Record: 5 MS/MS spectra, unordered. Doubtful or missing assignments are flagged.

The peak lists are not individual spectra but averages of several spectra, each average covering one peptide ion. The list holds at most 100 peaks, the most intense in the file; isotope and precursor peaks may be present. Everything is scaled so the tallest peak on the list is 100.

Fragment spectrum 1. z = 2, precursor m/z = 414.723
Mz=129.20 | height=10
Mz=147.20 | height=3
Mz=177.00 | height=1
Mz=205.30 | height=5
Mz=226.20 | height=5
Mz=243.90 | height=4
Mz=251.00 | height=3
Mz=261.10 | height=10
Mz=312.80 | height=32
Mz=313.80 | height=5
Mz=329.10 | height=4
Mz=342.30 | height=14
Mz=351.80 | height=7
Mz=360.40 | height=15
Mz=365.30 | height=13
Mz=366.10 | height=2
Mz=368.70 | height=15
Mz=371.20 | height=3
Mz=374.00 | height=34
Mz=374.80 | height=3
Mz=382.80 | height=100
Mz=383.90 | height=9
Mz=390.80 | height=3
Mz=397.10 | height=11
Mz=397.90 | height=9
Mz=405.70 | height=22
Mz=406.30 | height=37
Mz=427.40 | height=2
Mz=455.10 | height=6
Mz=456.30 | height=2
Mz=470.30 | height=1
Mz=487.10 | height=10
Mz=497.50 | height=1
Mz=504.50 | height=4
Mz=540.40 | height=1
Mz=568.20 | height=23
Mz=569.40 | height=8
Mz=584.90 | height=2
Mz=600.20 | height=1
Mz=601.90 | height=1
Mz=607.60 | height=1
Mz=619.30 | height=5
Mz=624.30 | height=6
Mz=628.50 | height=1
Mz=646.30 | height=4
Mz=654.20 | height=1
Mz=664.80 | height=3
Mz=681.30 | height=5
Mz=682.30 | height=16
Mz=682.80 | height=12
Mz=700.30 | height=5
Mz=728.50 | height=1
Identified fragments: 261.10 = y2, 374.00 = y3, 487.10 = y4, 624.30 = y5, 312.80 = y5 2+, 681.30 = y6, 455.10 = b4, 568.20 = b5, 682.30 = b6, 177.00 = a2, 405.70 = prec-H2O 2+, 456.30 = b4 13C
Assignment: M[Oxidation]GHLLNK (high)
Modified residues: oxidation on M1; Formula: C35H61N11O10S

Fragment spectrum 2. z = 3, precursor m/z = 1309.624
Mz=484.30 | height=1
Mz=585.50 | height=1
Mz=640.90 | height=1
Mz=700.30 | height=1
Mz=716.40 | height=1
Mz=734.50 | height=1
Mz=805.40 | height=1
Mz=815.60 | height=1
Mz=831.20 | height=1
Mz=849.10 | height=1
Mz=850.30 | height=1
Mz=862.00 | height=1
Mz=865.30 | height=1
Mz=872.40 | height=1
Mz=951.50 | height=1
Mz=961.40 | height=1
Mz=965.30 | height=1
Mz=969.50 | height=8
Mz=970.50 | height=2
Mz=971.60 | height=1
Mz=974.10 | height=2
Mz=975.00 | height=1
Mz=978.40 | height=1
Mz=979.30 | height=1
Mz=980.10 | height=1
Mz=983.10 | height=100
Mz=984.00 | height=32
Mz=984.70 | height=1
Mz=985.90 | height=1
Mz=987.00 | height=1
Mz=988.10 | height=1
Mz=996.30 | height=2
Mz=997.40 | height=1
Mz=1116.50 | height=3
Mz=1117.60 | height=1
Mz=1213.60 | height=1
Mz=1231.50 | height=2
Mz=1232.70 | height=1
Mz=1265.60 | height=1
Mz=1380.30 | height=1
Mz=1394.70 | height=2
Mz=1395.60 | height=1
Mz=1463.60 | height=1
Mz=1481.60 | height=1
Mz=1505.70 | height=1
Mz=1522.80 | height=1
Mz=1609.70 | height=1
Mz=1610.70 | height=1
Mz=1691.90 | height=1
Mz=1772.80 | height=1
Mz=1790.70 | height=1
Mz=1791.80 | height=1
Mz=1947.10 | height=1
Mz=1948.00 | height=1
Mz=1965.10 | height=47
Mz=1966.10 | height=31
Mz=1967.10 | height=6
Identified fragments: 969.50 = y9, 1116.50 = y10, 1965.10 = y17, 983.10 = y17 2+, 970.50 = y9 13C, 1117.60 = y10 13C, 1966.10 = y17 13C
Assignment: M[Oxidation]VDDEELLELVEM[Oxidation]EVRELLSQYDFPGDDTPIVR (low)

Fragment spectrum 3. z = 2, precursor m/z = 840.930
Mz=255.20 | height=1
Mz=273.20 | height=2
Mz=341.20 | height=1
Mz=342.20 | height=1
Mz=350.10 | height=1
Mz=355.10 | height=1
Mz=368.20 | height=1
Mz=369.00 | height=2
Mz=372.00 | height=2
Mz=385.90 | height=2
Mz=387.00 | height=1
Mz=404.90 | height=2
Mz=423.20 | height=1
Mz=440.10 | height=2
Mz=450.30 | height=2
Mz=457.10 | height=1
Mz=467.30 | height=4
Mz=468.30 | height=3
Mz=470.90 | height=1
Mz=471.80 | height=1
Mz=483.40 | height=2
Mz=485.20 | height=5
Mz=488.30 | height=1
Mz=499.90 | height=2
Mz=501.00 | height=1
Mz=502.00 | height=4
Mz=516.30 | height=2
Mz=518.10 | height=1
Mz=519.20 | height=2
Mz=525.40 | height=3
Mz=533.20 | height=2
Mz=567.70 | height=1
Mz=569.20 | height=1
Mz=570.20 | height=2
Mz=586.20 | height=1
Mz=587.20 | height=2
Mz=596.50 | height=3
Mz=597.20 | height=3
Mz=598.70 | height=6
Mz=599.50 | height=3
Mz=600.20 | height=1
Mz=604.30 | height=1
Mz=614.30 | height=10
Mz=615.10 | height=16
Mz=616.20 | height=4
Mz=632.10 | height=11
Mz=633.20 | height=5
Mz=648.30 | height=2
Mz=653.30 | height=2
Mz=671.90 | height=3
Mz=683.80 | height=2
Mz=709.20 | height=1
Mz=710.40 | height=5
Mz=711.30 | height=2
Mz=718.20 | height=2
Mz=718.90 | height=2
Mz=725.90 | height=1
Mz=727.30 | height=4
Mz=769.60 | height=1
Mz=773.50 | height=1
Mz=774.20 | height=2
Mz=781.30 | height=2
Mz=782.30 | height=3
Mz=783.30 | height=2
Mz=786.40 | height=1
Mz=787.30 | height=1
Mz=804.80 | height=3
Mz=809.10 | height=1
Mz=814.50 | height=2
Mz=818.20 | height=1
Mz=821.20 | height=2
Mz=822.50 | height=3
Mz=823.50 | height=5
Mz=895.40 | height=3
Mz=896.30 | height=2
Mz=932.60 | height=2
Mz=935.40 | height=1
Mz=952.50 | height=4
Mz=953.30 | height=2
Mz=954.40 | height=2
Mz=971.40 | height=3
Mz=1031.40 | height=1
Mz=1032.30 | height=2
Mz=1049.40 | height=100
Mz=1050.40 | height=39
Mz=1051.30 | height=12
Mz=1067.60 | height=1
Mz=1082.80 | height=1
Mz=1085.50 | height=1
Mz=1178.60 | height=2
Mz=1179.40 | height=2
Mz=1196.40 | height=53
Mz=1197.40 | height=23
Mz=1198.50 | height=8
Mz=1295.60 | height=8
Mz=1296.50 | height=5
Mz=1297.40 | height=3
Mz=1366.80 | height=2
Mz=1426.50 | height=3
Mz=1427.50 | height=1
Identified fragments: 596.50 = y5, 653.30 = y6, 710.40 = y7, 895.40 = y9, 952.50 = y10, 1049.40 = y11, 525.40 = y11 2+, 1196.40 = y12, 598.70 = y12 2+, 683.80 = y14 2+, 727.30 = y15 2+, 485.20 = b5, 632.10 = b6, 971.40 = b10, 1426.50 = b15, 467.30 = b5-H2O, 614.30 = b6-H2O, 615.10 = b6-NH3, 616.20 = b6-NH3 13C, 633.20 = b6 13C, 896.30 = y9 13C, 1050.40 = y11 13C, 1197.40 = y12 13C, 1427.50 = b15 13C
Assignment: LNSAVFPGGQGGPLMHV (high)
Modified residues: none; Formula: C75H117N21O21S

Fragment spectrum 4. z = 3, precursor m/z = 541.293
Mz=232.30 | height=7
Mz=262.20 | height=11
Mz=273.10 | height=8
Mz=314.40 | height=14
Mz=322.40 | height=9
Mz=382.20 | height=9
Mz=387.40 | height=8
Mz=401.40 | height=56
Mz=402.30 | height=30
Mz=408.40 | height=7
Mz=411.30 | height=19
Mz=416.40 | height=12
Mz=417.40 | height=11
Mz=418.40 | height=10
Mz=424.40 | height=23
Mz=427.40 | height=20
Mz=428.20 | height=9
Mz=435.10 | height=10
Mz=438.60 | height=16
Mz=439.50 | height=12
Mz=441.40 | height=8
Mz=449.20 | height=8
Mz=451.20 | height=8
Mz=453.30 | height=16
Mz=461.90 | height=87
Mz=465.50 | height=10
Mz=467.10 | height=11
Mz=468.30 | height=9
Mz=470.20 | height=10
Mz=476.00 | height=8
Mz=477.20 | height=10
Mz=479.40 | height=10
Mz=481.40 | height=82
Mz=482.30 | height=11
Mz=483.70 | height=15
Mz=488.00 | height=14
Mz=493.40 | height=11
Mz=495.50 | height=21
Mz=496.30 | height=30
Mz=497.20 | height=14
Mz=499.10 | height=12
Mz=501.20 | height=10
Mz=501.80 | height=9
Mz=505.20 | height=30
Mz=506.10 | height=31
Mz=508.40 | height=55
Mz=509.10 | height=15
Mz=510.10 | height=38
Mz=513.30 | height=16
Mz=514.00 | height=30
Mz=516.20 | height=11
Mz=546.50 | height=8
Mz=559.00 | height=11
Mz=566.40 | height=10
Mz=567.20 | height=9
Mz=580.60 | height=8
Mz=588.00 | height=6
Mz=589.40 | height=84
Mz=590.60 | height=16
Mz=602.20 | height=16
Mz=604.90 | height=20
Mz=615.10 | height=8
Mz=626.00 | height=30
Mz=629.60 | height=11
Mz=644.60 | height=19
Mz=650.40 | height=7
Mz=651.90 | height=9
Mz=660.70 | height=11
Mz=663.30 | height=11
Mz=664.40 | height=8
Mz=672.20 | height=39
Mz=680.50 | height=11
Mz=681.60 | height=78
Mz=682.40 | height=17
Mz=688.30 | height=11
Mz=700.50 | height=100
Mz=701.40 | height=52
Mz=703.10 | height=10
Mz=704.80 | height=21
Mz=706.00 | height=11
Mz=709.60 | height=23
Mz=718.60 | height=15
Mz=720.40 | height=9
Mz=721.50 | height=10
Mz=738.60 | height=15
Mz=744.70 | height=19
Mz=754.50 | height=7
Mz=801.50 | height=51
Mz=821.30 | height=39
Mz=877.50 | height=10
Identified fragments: 700.50 = y8, 801.50 = y9, 401.40 = y9 2+, 508.40 = y11 2+, 559.00 = y12 2+, 262.20 = b2, 506.10 = b4, 821.30 = b7, 461.90 = b8 2+, 589.40 = b11 2+, 681.60 = b13 2+, 481.40 = b9-H2O 2+, 701.40 = y8 13C
Assignment: M[Oxidation]NLMTTITGVVLAGGK (medium); MNLM[Oxidation]TTITGVVLAGGK (very low)
These differ only in where the modification sits.

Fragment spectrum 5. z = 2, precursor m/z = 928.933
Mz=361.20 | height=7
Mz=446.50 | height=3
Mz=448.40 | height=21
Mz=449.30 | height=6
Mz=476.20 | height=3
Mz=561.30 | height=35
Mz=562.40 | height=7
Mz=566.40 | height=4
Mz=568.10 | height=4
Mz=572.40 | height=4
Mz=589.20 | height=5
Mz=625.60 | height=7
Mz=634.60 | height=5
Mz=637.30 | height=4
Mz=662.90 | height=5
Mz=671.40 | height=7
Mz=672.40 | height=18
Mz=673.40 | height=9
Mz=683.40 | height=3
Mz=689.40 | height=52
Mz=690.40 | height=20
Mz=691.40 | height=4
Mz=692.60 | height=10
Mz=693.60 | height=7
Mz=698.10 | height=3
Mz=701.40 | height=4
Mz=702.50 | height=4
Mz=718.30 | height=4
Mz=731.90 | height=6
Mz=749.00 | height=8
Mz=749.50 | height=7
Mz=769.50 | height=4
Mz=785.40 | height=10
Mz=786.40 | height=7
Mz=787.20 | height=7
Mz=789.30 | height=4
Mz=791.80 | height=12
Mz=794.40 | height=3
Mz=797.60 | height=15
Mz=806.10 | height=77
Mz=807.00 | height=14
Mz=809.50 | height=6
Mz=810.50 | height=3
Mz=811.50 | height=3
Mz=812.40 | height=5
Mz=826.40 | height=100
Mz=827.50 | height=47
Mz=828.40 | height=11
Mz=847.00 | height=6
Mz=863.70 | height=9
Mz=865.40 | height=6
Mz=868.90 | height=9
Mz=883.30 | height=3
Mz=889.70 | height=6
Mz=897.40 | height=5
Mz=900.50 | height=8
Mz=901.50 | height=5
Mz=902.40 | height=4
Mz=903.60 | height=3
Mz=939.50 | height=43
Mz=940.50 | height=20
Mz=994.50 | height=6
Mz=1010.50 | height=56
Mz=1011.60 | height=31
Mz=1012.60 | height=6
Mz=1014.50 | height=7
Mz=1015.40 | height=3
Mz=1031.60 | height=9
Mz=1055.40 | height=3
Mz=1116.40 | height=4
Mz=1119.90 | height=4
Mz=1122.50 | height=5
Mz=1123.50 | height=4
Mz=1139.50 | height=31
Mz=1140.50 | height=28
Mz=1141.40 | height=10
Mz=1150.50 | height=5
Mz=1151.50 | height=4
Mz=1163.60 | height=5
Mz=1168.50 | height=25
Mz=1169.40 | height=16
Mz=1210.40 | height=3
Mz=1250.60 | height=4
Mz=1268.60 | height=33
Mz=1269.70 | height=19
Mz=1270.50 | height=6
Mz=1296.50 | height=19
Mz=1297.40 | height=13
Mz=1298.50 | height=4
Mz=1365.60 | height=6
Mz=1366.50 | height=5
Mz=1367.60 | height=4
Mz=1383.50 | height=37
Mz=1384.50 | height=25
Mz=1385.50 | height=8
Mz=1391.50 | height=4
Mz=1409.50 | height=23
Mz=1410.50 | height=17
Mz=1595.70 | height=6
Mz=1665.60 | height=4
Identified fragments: 561.30 = y4, 689.40 = y5, 826.40 = y6, 939.50 = y7, 1010.50 = y8, 1139.50 = y9, 1268.60 = y10, 1383.50 = y11, 692.60 = y11 2+, 749.00 = y12 2+, 806.10 = y13 2+, 863.70 = y14 2+, 361.20 = b3, 589.20 = b5, 718.30 = b6, 1168.50 = b10, 1296.50 = b11, 1409.50 = b12, 1595.70 = b13, 671.40 = y5-H2O, 672.40 = y5-NH3, 1122.50 = y9-NH3, 1250.60 = y10-H2O, 1365.60 = y11-H2O, 1150.50 = b10-H2O, 1391.50 = b12-H2O, 1665.60 = b14-NH3, 562.40 = y4 13C, 673.40 = y5-NH3 13C, 690.40 = y5 13C, 827.50 = y6 13C, 940.50 = y7 13C, 1011.60 = y8 13C, 1123.50 = y9-NH3 13C, 1140.50 = y9 13C, 1169.40 = b10 13C, 1269.70 = y10 13C, 1297.40 = b11 13C, 1366.50 = y11-H2O 13C, 1384.50 = y11 13C, 1410.50 = b12 13C
Assignment: MDNIDEEALHQIWSR (high)
Modified residues: none; Formula: C79H121N23O27S

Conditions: Material from Escherichia coli was analysed. Spectra were acquired by CID fragmentation. Fragment tolerance: 0.5 m/z.